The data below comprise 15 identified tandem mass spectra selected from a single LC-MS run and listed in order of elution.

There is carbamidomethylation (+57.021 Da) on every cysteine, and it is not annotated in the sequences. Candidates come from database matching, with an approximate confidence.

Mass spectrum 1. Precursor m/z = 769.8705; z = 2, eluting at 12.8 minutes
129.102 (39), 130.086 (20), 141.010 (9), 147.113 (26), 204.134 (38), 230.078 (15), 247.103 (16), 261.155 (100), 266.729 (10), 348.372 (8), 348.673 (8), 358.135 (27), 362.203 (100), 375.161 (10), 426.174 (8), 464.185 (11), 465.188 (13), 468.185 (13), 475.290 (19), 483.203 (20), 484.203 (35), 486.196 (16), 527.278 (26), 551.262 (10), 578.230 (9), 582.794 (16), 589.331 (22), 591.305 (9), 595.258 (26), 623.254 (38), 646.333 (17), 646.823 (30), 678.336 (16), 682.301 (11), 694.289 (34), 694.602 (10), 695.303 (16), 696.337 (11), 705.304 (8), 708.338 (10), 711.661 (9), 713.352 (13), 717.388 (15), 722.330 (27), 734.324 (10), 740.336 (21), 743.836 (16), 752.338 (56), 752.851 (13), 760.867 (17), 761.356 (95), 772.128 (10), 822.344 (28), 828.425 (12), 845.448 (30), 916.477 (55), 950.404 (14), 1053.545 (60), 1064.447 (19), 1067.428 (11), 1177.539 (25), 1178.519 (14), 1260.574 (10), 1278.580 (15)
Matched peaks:
y(1) +K 147.113
y(2) +G 204.134
y(3) +G 261.155
y(4) +T 362.203
y(5) +L 475.290
y(6) +N 589.331
y(7) +Q 717.388
y(8) +Q 845.448
y(9) +A 916.477
y(10) +H 1053.545
y(10)++ 527.278
y(11)++ +Q 591.305
b(3) +GGD 230.078
b(4) +Q 358.135
b(5) +Q 486.196
b(6) +H 623.254
b(7) +A 694.289
b(8) +Q 822.344
b(9) +Q 950.404
b(10) +N 1064.447
b(11) +L 1177.539
b(12) +T 1278.580
y(1)-H2O 129.102
y(1)-NH3 130.086
y(8)-NH3 828.425
y(11)-NH3++ 582.794
y(12)-H2O++ 646.333
y(12)-NH3++ 646.823
b(5)-H2O 468.185
b(12)-H2O 1260.574
a(6) 595.258
prec-H2O++ 760.867
prec-NH3++ 761.356
Rank 1: GGDQQHAQQNLTGGK (99%)
PTMs: none | Calculated mass: 1537.7233 Da | Backbone bonds with an ion: 12 of 14 | Neutral mass: 1537.726 Da

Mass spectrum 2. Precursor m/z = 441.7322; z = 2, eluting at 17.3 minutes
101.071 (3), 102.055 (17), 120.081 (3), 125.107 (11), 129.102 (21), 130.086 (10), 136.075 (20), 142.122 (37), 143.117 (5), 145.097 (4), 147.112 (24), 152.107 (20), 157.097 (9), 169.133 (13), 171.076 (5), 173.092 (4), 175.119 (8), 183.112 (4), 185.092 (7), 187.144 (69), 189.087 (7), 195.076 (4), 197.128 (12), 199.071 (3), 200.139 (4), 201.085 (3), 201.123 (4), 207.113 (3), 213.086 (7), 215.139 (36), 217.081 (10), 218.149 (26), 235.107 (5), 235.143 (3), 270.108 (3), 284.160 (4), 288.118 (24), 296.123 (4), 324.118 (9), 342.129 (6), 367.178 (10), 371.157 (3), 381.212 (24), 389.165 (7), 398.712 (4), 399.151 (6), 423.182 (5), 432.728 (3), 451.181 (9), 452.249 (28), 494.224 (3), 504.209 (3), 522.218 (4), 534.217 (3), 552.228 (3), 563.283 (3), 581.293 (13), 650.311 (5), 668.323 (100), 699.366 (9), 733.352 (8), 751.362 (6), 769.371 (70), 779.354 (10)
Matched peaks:
y(1) +K 147.112
y(2) +A 218.149
y(3) +Y 381.212
y(4) +A 452.249
y(5) +E 581.293
y(6) +S 668.323
y(7) +T 769.371
b(2) +LT 215.139
y(1)-H2O 129.102
y(1)-NH3 130.086
y(2)-H2O 200.139
y(2)-NH3 201.123
y(5)-H2O 563.283
y(6)-H2O 650.311
y(7)-H2O 751.362
b(2)-H2O 197.128
b(3)-H2O 284.160
a(2) 187.144
prec-H2O++ 432.728
int(TS-H2O) 171.076
int(EA-CO) 173.092
int(TS) 189.087
int(SE-H2O) 199.071
int(EA) 201.085
int(AY-CO) 207.113
int(SE) 217.081
int(AY) 235.107
int(SEA-H2O) 270.108
int(SEA) 288.118
int(TSEA) 389.165
int(SEAY) 451.181
E immonium 102.055
Y immonium 136.075
Rank 1: LTSEAYAK (99%)
PTMs: none | Calculated mass: 881.4494 Da | Backbone bonds with an ion: 7 of 7 | Neutral mass: 881.450 Da

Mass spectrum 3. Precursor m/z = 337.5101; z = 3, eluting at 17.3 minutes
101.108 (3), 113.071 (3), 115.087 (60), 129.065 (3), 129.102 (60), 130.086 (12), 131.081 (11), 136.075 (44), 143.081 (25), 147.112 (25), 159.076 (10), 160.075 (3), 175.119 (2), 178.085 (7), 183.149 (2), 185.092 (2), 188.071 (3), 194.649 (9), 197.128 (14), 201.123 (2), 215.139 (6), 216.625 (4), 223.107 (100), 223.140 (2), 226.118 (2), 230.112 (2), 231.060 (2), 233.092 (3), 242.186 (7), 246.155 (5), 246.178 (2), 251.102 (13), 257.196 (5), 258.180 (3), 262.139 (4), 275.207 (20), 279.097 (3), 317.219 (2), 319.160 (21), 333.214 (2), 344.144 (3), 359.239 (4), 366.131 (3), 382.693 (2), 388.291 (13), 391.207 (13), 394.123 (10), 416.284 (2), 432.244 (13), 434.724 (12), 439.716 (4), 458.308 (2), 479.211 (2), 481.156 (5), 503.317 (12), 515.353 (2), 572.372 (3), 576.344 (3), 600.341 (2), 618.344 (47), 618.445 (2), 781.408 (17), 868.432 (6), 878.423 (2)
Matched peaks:
y(1) +K 147.112
y(2) +K 275.207
y(3) +I 388.291
y(3)++ 194.649
y(4) +D 503.317
y(5) +D 618.344
y(6) +Y 781.408
y(6)++ 391.207
y(7) +S 868.432
y(7)++ 434.724
b(2) +AA 143.081
b(3) +S 230.112
y(1)-H2O 129.102
y(1)-NH3 130.086
y(2)-H2O 257.196
y(2)-NH3 258.180
y(6)-NH3++ 382.693
a(2) 115.087
int(AS-CO) 131.081
int(AS) 159.076
int(SY-CO) 223.107
int(DD) 231.060
int(SY-H2O) 233.092
int(IK) 242.186
int(SY) 251.102
int(YD) 279.097
int(DDI) 344.144
int(SYD) 366.131
int(YDD) 394.123
int(SYDD) 481.156
K immonium 101.108
Y immonium 136.075
Rank 1: AASYDDIKK (99%)
PTMs: none | Calculated mass: 1009.5080 Da | Backbone bonds with an ion: 7 of 8 | Neutral mass: 1009.508 Da

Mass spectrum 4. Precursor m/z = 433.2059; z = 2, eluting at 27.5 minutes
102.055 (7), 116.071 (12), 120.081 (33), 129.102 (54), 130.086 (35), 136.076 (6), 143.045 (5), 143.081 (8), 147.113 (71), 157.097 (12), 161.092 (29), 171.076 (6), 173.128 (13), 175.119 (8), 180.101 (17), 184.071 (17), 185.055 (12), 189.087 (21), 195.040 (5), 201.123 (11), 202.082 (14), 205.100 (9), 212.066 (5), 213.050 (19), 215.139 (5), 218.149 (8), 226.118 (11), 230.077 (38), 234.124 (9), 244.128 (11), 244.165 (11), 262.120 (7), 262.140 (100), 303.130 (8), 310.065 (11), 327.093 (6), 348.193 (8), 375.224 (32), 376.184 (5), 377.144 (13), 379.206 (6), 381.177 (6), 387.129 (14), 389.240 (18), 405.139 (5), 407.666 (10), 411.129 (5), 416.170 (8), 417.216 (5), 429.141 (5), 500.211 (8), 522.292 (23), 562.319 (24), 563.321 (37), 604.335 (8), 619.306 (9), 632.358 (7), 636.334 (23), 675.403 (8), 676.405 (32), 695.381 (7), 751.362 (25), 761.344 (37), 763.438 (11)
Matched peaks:
y(1) +K 147.113
y(2) +D 262.140
y(3) +I 375.224
y(4) +F 522.292
y(5) +N 636.334
y(6) +D 751.362
y(6)++ 376.184
b(2) +ND 230.077
y(1)-H2O 129.102
y(1)-NH3 130.086
y(2)-H2O 244.128
y(5)-NH3 619.306
b(2)-H2O 212.066
b(2)-NH3 213.050
b(3)-NH3 327.093
a(2) 202.082
int(NF-CO) 234.124
int(NF) 262.120
int(DNF) 377.144
F immonium 120.081
Rank 1: NDNFIDK (99%)
PTMs: none | Calculated mass: 864.3977 Da | Backbone bonds with an ion: 6 of 6 | Neutral mass: 864.397 Da

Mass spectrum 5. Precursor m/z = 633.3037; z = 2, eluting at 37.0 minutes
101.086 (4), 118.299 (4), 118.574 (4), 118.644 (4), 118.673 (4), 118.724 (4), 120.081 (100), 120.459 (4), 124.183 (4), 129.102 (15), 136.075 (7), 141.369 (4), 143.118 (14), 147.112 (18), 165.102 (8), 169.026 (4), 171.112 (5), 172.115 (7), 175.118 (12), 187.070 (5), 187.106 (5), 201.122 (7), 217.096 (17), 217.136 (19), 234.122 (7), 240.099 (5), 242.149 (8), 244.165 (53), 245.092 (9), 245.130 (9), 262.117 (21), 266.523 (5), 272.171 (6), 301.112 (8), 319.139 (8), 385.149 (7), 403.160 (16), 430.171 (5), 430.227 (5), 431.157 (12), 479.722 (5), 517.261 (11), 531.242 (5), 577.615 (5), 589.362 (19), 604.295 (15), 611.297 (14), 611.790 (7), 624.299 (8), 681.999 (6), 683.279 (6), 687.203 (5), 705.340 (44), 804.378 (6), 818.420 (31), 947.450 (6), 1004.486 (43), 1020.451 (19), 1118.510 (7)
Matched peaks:
y(1) +K 147.112
y(2) +P 244.165
y(4) +GE 430.227
y(5) +S 517.261
y(6) +S 604.295
y(7) +T 705.340
y(8) +I 818.420
y(10) +GE 1004.486
b(2) +FN 262.117
b(3) +G 319.139
y(1)-H2O 129.102
b(2)-NH3 245.092
b(4)-H2O 430.171
b(4)-NH3 431.157
a(2) 234.122
prec-H2O++ 624.299
int(GE) 187.070
int(NGE) 301.112
F immonium 120.081
Rank 1: FNGEITSSGEPK (99%)
PTMs: none | Calculated mass: 1264.5935 Da | Backbone bonds with an ion: 9 of 11 | Neutral mass: 1264.593 Da

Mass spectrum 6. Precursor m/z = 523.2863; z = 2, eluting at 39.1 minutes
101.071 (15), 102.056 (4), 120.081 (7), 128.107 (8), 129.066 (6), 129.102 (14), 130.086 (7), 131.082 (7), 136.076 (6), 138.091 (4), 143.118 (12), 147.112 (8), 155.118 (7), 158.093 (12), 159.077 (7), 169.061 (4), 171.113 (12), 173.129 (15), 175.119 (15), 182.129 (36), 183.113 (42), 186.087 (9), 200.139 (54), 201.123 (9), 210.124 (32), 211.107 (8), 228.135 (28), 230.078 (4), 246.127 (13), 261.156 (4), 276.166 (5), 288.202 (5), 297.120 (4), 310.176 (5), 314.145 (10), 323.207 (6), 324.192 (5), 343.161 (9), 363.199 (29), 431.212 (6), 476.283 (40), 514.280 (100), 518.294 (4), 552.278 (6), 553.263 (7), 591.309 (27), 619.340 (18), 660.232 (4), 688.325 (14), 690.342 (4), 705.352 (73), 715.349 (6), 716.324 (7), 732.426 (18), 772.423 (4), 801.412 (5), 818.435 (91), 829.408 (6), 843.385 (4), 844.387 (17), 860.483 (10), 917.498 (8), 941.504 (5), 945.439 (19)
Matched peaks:
y(1) +R 175.119
y(2) +T 276.166
y(3) +S 363.199
y(4) +L 476.283
y(5) +D 591.309
y(6) +N 705.352
y(7) +I 818.435
y(8) +V 917.498
b(2) +QV 228.135
y(1)-NH3 158.093
y(6)-NH3 688.325
y(7)-NH3 801.412
b(2)-H2O 210.124
b(2)-NH3 211.107
b(3)-H2O 323.207
b(3)-NH3 324.192
b(5)-H2O 552.278
b(5)-NH3 553.263
a(1) 101.071
a(2) 200.139
prec-H2O++ 514.280
int(LS-CO) 173.129
int(LS-H2O) 183.113
int(LS) 201.123
int(ND) 230.078
int(IND) 343.161
Rank 1: QVINDLSTR (99%)
PTMs: none | Calculated mass: 1044.5564 Da | Backbone bonds with an ion: 8 of 8 | Neutral mass: 1044.558 Da

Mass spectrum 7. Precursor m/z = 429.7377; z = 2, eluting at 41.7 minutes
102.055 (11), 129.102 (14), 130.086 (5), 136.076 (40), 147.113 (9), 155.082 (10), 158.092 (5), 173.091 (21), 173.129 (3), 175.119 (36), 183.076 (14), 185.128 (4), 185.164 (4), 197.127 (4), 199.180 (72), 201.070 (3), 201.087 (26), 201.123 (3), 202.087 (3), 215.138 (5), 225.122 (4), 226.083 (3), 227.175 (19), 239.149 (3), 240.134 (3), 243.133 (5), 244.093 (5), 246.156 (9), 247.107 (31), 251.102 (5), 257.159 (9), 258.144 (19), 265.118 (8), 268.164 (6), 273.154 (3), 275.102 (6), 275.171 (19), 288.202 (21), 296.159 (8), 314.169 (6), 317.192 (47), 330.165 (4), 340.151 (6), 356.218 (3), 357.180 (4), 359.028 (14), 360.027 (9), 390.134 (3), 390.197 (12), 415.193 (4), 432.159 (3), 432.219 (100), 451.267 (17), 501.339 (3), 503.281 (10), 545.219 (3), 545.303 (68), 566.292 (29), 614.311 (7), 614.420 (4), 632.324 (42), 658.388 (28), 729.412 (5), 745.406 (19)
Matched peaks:
y(1) +R 175.119
y(2) +A 246.156
y(3) +A 317.192
y(4) +D 432.219
y(5) +L 545.303
y(5)++ 273.154
y(6) +L 658.388
b(2) +EA 201.087
b(3) +L 314.169
y(1)-NH3 158.092
y(4)-NH3 415.193
b(2)-H2O 183.076
b(3)-H2O 296.159
a(1) 102.055
a(2) 173.091
int(AL) 185.128
int(LL-CO) 199.180
int(LL) 227.175
Rank 1: EALLDAAR (99%)
PTMs: none | Calculated mass: 857.4607 Da | Backbone bonds with an ion: 6 of 7 | Neutral mass: 857.461 Da

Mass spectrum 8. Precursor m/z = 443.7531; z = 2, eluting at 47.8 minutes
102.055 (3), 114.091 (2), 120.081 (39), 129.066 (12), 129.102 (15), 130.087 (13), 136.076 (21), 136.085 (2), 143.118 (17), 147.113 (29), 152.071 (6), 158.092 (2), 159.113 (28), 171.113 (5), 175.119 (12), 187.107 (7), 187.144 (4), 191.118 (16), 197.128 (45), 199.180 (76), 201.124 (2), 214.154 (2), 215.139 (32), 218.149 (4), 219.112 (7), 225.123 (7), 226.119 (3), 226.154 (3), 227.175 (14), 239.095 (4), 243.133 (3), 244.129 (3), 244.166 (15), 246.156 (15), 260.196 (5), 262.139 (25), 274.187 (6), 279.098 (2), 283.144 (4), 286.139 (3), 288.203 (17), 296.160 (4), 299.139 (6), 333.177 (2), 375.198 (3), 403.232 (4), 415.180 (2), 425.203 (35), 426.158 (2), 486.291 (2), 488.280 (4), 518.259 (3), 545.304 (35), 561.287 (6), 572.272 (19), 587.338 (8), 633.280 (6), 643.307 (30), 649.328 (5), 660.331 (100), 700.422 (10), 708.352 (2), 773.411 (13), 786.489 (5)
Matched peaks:
y(1) +R 175.119
y(2) +A 246.156
y(3) +E 375.198
y(4) +L 488.280
y(5) +G 545.304
y(6) +D 660.331
y(7) +I 773.411
b(2) +LI 227.175
y(1)-NH3 158.092
y(6)-NH3 643.307
a(2) 199.180
int(IDG) 286.139
int(DGLE) 415.180
E immonium 102.055
Rank 1: LIDGLEAR (99%)
PTMs: none | Calculated mass: 885.4920 Da | Backbone bonds with an ion: 7 of 7 | Neutral mass: 885.492 Da

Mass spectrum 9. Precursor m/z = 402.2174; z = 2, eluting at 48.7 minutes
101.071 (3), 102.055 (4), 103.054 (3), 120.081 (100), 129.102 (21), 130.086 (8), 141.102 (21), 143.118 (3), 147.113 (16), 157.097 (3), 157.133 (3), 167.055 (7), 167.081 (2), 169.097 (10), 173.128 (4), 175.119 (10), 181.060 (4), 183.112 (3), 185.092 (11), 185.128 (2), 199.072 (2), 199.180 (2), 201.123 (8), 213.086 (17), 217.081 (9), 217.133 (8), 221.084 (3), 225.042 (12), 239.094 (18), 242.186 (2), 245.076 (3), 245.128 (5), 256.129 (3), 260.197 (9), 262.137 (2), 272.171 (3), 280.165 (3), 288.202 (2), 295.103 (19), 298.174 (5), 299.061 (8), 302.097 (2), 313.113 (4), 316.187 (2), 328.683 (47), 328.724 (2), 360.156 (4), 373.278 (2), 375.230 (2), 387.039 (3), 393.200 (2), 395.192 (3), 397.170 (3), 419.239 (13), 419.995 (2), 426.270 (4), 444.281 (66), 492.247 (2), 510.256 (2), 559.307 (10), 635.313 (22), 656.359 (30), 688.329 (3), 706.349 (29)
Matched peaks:
y(1) +K 147.113
y(2) +L 260.197
y(4) +PS 444.281
y(5) +D 559.307
y(6) +P 656.359
y(6)++ 328.683
b(2) +FP 245.128
b(3) +D 360.156
y(1)-H2O 129.102
y(1)-NH3 130.086
y(2)-H2O 242.186
y(4)-H2O 426.270
a(2) 217.133
int(PS-CO) 157.097
int(PS-H2O) 167.081
int(SL-CO) 173.128
int(SL-H2O) 183.112
int(PS) 185.092
int(SL) 201.123
int(PD) 213.086
int(PSL-H2O) 280.165
int(PSL) 298.174
int(PDPS) 397.170
int(PDPSL) 510.256
F immonium 120.081
Rank 1: FPDPSLK (98%)
PTMs: none | Calculated mass: 802.4225 Da | Backbone bonds with an ion: 5 of 6 | Neutral mass: 802.420 Da

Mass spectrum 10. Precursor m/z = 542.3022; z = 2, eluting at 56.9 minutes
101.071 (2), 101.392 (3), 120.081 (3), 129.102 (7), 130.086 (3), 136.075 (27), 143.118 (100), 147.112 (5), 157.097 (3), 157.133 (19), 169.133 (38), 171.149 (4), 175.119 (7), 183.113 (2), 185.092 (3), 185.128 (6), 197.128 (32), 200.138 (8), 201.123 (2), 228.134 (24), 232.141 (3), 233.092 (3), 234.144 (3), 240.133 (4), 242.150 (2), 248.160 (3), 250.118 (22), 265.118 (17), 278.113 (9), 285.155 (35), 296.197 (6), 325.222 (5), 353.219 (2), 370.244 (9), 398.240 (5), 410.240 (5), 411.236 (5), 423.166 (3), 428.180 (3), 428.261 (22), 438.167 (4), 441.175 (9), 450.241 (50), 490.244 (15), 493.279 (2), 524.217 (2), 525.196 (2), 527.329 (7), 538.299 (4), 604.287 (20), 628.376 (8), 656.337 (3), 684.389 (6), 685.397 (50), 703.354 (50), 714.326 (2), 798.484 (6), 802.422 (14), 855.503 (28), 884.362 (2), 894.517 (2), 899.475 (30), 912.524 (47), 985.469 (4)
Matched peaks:
y(1) +R 175.119
y(4) +PSM 490.244
y(5) +N 604.287
y(6) +V 703.354
y(7) +V 802.422
y(8) +P 899.475
y(8)++ 450.241
b(2) +AI 185.128
a(2) 157.133
int(PVV) 296.197
int(PVVN) 410.240
Rank 1: AIPVVNPSMR (99%)
PTMs: none | Calculated mass: 1082.5906 Da | Backbone bonds with an ion: 6 of 9 | Neutral mass: 1082.590 Da

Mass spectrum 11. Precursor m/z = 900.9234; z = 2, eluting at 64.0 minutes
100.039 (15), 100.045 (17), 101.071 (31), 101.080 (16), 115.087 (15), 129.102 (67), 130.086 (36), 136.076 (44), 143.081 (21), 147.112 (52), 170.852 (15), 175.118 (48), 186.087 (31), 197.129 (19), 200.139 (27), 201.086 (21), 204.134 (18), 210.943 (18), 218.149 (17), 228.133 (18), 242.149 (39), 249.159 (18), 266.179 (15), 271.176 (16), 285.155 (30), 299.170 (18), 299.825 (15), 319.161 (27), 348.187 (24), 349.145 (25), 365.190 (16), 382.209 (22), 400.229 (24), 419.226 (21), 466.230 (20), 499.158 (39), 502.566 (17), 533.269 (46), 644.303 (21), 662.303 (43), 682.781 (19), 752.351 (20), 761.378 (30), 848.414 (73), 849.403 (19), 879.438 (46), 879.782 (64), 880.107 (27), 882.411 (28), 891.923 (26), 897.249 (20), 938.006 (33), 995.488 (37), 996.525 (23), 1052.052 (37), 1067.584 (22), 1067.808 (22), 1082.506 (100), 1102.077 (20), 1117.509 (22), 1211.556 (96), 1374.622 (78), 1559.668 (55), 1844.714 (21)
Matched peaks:
y(1) +K 147.112
y(2) +G 204.134
y(4) +GS 348.187
y(5) +A 419.226
y(6) +N 533.269
y(7) +E 662.303
y(8) +V 761.378
y(9) +S 848.414
y(10) +F 995.488
y(11) +S 1082.506
y(12) +E 1211.556
y(13) +Y 1374.622
y(15) +GQ 1559.668
b(2) +AA 143.081
b(3) +V 242.149
b(4) +G 299.170
y(1)-H2O 129.102
y(1)-NH3 130.086
y(7)-H2O 644.303
a(2) 115.087
a(4) 271.176
prec-H2O++ 891.923
int(GQ) 186.087
int(AVG) 228.133
int(VGQ) 285.155
Q immonium 101.071
Y immonium 136.076
Rank 1: AAVGQYESFSVENAGSGK (99%)
PTMs: none | Calculated mass: 1799.8326 Da | Backbone bonds with an ion: 15 of 17 | Neutral mass: 1799.832 Da

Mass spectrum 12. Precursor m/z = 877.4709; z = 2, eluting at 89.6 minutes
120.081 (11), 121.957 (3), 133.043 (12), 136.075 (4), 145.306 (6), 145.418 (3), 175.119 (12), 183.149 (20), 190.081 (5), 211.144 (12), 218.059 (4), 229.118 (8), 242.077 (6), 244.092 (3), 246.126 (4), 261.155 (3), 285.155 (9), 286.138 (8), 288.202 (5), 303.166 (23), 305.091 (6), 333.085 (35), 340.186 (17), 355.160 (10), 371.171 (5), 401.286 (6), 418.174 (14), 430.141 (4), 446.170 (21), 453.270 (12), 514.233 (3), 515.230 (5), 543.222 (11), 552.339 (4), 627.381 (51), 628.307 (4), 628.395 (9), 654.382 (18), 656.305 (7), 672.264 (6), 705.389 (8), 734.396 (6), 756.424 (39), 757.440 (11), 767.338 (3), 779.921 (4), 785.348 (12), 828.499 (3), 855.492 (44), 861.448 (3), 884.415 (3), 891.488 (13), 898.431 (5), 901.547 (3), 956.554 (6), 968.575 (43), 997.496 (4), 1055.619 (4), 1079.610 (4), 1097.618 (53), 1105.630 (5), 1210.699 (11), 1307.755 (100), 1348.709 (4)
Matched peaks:
y(1) +R 175.119
y(2) +L 288.202
y(8) 828.499
y(9) +Q 956.554
y(10) +V 1055.619
b(10) 997.496
Rank 1: VVGQDEAVQAVAEAVLR (90%)
PTMs: none | Calculated mass: 1752.9370 Da | Backbone bonds with an ion: 6 of 16 | Neutral mass: 1752.927 Da

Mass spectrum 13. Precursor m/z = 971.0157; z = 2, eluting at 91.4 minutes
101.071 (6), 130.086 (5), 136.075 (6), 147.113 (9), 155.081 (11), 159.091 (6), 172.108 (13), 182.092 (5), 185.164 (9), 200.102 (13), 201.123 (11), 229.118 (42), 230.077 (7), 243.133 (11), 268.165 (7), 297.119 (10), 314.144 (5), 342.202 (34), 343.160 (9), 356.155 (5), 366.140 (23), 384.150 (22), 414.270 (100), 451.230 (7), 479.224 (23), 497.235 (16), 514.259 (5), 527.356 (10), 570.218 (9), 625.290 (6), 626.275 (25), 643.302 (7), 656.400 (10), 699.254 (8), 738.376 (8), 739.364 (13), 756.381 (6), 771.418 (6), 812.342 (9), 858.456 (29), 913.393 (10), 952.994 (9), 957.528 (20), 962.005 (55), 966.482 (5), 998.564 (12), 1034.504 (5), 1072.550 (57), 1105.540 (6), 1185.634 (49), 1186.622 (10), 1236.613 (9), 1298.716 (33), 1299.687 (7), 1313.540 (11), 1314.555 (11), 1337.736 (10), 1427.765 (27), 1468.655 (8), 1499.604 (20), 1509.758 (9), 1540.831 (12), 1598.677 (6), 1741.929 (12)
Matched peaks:
y(1) +K 147.113
y(4) +PGL 414.270
y(5) +L 527.356
y(6) +E 656.400
y(7) +D 771.418
y(8) +S 858.456
y(9) +V 957.528
y(10) +D 1072.550
y(11) +L 1185.634
y(12) +L 1298.716
y(13) +E 1427.765
y(14) +L 1540.831
y(17) +GGS 1741.929
b(2) +QA 200.102
b(4) +GG 314.144
b(6) +SL 514.259
b(7) +E 643.302
b(8) +L 756.381
y(1)-NH3 130.086
b(2)-H2O 182.092
b(4)-NH3 297.119
b(5)-NH3 384.150
b(6)-NH3 497.235
b(7)-H2O 625.290
b(7)-NH3 626.275
b(8)-H2O 738.376
b(8)-NH3 739.364
b(10)-H2O 966.482
b(15)-H2O 1509.758
a(1) 101.071
a(2) 172.108
prec-H2O++ 962.005
int(PG) 155.081
int(SL) 201.123
int(LD) 229.118
int(LE) 243.133
int(LPG) 268.165
int(LLD) 342.202
Rank 1: QAGGSLELLDVSDELPGLK (99%)
PTMs: none | Calculated mass: 1940.0102 Da | Backbone bonds with an ion: 14 of 18 | Neutral mass: 1940.017 Da

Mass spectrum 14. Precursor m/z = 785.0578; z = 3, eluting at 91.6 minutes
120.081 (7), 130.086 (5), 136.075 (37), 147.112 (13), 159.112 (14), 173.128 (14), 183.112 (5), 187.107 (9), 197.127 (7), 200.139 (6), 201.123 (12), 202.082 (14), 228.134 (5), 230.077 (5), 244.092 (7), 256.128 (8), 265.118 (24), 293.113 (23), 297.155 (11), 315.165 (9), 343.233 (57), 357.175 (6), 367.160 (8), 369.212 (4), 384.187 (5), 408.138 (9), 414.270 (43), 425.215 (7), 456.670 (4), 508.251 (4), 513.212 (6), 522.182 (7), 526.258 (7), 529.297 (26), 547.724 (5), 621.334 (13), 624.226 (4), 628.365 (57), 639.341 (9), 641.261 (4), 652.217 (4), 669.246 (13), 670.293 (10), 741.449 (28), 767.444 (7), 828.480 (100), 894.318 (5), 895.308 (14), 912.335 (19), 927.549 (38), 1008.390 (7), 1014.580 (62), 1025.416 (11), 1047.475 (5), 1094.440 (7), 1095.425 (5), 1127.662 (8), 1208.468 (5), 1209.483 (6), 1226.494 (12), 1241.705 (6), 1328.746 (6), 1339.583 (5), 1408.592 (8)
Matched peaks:
y(1) +K 147.112
y(3) +PV 343.233
y(4) +A 414.270
y(5) +D 529.297
y(6) +V 628.365
y(7) +I 741.449
y(8) +S 828.480
y(9) +V 927.549
y(10) +S 1014.580
y(11) +L 1127.662
y(12) +N 1241.705
y(13) +S 1328.746
b(2) +YE 293.113
b(3) +D 408.138
b(4) +N 522.182
b(5) +F 669.246
b(7) +DQ 912.335
b(8) +L 1025.416
b(10) +SN 1226.494
b(11) +L 1339.583
y(1)-NH3 130.086
b(5)-NH3 652.217
b(7)-H2O 894.318
b(7)-NH3 895.308
b(8)-NH3 1008.390
b(9)-H2O 1094.440
b(9)-NH3 1095.425
b(12)-H2O 1408.592
a(2) 265.118
int(SV-CO) 159.112
int(LS-CO) 173.128
int(LS-H2O) 183.112
int(SV) 187.107
int(PV) 197.127
int(NL-CO) 200.139
int(LS) 201.123
int(SN) 202.082
int(NL) 228.134
int(DN) 230.077
int(DQ) 244.092
int(LSN-H2O) 297.155
int(LSN) 315.165
int(DQL) 357.175
F immonium 120.081
Y immonium 136.075
Rank 1: YEDNFDQLSNLSVSIVDAPVK (99%)
PTMs: none | Calculated mass: 2352.1485 Da | Backbone bonds with an ion: 17 of 20 | Neutral mass: 2352.152 Da

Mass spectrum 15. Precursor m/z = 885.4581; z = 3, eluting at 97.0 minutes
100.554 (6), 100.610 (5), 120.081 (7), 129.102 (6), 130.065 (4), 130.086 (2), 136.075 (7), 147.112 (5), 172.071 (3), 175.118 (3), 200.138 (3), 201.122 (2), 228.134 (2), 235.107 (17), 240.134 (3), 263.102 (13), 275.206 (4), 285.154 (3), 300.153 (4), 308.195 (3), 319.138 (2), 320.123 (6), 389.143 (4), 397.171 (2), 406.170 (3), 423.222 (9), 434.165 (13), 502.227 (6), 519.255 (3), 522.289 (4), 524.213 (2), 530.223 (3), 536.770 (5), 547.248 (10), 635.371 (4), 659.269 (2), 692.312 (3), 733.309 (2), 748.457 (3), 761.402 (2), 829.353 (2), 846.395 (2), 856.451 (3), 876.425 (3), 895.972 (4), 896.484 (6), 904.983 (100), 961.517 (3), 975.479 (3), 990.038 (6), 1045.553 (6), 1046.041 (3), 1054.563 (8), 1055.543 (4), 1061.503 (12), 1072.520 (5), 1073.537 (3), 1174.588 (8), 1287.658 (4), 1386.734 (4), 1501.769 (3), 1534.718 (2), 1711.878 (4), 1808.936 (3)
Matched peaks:
y(1) +K 147.112
y(2) +K 275.206
y(6) 761.402
y(7) +D 876.425
y(9) +GQ 1061.503
y(10) +L 1174.588
y(11) +I 1287.658
y(12) +V 1386.734
y(13) +D 1501.769
y(15) +PL 1711.878
y(15)++ 856.451
y(16) +P 1808.936
y(16)++ 904.983
y(17)++ +L 961.517
y(18)++ +G 990.038
y(19)++ +E 1054.563
b(2) +DF 263.102
b(3) +G 320.123
b(4) +N 434.165
b(5) +I 547.248
b(7) +EG 733.309
b(8) +L 846.395
y(1)-H2O 129.102
y(1)-NH3 130.086
y(16)-H2O++ 895.972
y(19)-H2O++ 1045.553
y(19)-NH3++ 1046.041
b(5)-NH3 530.223
b(6)-NH3 659.269
a(2) 235.107
a(4) 406.170
a(5) 519.255
int(GN) 172.071
int(NI-CO) 200.138
int(NI) 228.134
int(GNI) 285.154
int(IEG) 300.153
int(LPP) 308.195
int(FGN) 319.138
int(PPLD) 423.222
int(PPLDV) 522.289
int(PPLDVI) 635.371
F immonium 120.081
Rank 1: DFGNIEGLPPLDVILGQDDEIEKK (99%)
PTMs: none | Calculated mass: 2653.3487 Da | Backbone bonds with an ion: 17 of 23 | Neutral mass: 2653.352 Da

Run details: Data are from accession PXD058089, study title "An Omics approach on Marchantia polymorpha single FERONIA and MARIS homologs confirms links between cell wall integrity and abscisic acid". The sample was obtained from Marchantia polymorpha. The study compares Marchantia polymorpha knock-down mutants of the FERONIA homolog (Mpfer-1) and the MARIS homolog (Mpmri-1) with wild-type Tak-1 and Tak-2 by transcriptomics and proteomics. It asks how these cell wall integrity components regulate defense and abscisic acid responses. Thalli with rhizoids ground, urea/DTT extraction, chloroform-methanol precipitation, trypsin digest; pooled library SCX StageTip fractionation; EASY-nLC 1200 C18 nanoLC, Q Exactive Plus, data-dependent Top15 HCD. Sample conditions: run type: fraction series; material: thallus with rhizoids; pooled conditions: Tak-1, Tak-2, Mpfer-1, Mpmri-1; extract: strong cation exchange fractionation; fraction: SCX fraction 5. Digested with trypsin. Setup: Q Exactive Plus, HCD.